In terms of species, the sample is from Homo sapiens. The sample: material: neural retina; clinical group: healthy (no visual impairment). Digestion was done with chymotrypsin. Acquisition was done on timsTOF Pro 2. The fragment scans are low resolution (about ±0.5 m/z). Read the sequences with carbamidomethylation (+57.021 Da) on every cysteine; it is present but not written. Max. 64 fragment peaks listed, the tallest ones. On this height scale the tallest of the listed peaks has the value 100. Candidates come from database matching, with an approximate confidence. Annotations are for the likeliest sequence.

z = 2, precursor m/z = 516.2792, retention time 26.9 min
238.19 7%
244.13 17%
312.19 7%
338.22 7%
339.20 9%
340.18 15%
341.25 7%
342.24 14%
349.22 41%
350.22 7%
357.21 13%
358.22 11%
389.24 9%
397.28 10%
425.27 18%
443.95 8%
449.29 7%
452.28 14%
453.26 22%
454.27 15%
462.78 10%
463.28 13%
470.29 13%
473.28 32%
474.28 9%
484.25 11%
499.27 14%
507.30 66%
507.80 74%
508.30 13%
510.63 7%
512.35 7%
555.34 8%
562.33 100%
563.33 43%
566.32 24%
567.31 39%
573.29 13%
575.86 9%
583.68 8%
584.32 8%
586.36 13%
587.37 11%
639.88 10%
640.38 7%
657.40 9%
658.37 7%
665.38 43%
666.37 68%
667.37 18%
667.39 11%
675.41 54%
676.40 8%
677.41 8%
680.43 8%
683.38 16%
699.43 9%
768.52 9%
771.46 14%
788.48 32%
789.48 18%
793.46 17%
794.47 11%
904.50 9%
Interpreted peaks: {"y3 +KMA": 349.22, "y5 +NV": 562.33, "y6 +L": 675.41, "y6++": 338.22, "y7 +L": 788.48, "b2 +QD": 244.13, "b3 +L": 357.21, "b4 +L": 470.29, "b5 +N": 584.32, "b6 +V": 683.38, "y7-NH3": 771.46, "b3-H2O": 339.20, "b3-NH3": 340.18, "b4-NH3": 453.26, "b5-H2O": 566.32, "b5-NH3": 567.31, "b6-H2O": 665.38, "b6-NH3": 666.37, "b7-H2O": 793.46, "b4-H2O or y8++": 452.28, "prec-H2O++": 507.30, "y3 13C": 350.22, "y5 13C": 563.33, "b6-NH3 13C": 667.37, "y6 13C": 676.40, "y7 13C": 789.48}
Possible sequences:
1. QDLLNVKMA (prob. 0.99)
Modifications: none
Formula: C44H78N12O14S
Theoretical neutral mass: 1030.5481 Da
Precursor error: -4.1 ppm
Intensity explained: 61%
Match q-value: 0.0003
Order taken from the database: Q1-D2, K7-A9